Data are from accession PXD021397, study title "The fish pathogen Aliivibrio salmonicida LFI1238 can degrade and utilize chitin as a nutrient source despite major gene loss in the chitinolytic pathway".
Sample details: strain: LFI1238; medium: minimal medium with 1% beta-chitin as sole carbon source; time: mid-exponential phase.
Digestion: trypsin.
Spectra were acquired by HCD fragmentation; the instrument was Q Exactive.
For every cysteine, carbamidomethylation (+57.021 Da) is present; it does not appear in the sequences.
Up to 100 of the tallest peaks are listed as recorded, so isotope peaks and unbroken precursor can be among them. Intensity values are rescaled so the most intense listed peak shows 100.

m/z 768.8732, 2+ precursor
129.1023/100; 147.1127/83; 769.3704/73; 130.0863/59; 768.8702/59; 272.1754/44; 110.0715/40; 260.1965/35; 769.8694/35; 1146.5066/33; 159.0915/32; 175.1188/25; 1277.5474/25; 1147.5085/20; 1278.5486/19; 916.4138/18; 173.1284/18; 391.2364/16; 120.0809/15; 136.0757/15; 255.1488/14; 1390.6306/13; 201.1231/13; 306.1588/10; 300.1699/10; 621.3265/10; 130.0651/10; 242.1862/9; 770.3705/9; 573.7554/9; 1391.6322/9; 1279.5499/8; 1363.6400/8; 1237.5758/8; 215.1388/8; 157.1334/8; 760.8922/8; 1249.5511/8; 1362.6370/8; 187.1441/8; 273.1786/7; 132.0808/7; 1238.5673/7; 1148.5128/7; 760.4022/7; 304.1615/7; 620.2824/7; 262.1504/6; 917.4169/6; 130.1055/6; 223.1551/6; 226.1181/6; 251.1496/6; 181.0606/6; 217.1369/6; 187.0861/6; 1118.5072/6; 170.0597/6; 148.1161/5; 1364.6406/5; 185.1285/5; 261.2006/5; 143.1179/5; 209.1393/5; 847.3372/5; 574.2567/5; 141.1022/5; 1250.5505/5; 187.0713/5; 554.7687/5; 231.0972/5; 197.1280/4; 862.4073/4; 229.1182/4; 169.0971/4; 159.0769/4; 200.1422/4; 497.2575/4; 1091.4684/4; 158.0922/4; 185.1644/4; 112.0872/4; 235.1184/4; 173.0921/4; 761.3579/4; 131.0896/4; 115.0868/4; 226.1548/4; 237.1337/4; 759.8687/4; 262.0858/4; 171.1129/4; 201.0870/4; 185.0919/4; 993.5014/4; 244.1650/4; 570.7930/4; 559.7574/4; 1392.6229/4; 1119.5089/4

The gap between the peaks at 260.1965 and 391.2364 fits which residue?
A gap of 131.0399 fits methionine (M), residue mass 131.0405.

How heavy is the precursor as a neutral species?
Computed: 1535.732 Da. Method: (m/z − 1.00728) × 2.

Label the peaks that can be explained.
ion	m/z
y1	147.1127
y2	260.1965
y3	391.2364
y5	621.3265
y8	993.5014
y8^2	497.2575
y9^2	554.7687
y10	1237.5758
b2	300.1699
b7	916.4138
b9	1146.5066
b9^2	573.7554
b10	1277.5474
b11	1390.6306
y1-H2O	129.1023
y1-NH3	130.0863
y2-H2O	242.1862
a2	272.1754
a9	1118.5072
a10	1249.5511
a11	1362.6370
p-H2O^2	759.8687
p^2	768.8702
int(TE)	231.0972
immonium R-NH3	112.0872
immonium W	159.0915
y1-H2O isotope	130.1055
y1-NH3 isotope	131.0896
y1 isotope	148.1161
y2 isotope	261.2006
a2 isotope	273.1786
b9^2 isotope	574.2567
p^2 isotope	769.3704
p^2 2nd isotope	769.8694
p^2 3rd isotope	770.3705
b7 isotope	917.4169
a9 isotope	1119.5089
b9 isotope	1147.5085
b9 2nd isotope	1148.5128
a10 isotope	1250.5505
b10 isotope	1278.5486
b10 2nd isotope	1279.5499
a11 isotope	1363.6400
a11 2nd isotope	1364.6406
b11 isotope	1391.6322

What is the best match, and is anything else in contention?
WIEDRTDTEMLK
Conf.: high

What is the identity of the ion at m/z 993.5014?
At m/z 993.5014: y8, corresponding to the last 8 residues (RTDTEMLK), charge 1+.